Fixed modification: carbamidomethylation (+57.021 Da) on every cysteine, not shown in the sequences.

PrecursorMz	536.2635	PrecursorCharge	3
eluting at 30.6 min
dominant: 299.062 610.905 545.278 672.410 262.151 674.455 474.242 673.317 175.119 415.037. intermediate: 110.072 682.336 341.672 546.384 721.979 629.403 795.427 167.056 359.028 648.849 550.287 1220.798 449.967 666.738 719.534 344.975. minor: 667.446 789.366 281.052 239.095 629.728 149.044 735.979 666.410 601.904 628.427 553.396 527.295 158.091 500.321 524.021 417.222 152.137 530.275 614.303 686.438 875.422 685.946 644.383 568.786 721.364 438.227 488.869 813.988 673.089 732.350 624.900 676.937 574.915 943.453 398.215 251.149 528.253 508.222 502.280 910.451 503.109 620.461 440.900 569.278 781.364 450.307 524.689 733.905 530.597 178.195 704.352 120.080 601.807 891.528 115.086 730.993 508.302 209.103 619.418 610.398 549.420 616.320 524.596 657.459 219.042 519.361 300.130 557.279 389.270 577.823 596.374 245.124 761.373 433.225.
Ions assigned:
m/z 175.12: y1 +R
m/z 262.15: y2 +S
m/z 508.22: y4 +MD
m/z 721.36: y6 +GK[+28.0313]
m/z 438.23: y8++ +GP
m/z 568.79: y11++ +GGF
m/z 704.35: y13++ +DR
m/z 761.37: y15++ +GG
m/z 528.25: b6
m/z 732.35: b8 +GF
m/z 789.37: b9 +G
m/z 943.45: b11 +PG
m/z 550.29: b12++ +K[+28.0313]
m/z 673.32: b14++ +MD
m/z 158.09: y1-NH3
m/z 245.12: y2-NH3
m/z 115.09: a2
m/z 530.60: precursor-NH3+++
m/z 120.08: F immonium
Suggested sequence: [+28.0313]-GGGDRGGFGPGK[+28.0313]MDSR
Probability correct: 90%
PTMs: dimethylation on the N-terminus and dimethylation on K12 | Formula: C66H107N23O22S | Monoisotopic mass: 1605.7682 Da | Error: +0.3 ppm | Bonds covered: 11 of 15 | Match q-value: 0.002 | Observed mass: 1605.769 Da | Residues whose order the peaks leave open: D4-R5, G7-F8, M13-D14

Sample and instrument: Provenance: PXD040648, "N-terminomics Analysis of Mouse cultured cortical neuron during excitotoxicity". The biological material was derived from Mus musculus. Conditions of this sample: strain: C57BL/6; material: primary cortical neurons (embryonic, 7 days in vitro); medium: neurobasal medium with B27; extract: N-terminal peptide enrichment (TAILS); fraction: fraction 2. The digest was prepared with trypsin. The spectra come from LTQ Orbitrap, and fragmentation was by HCD.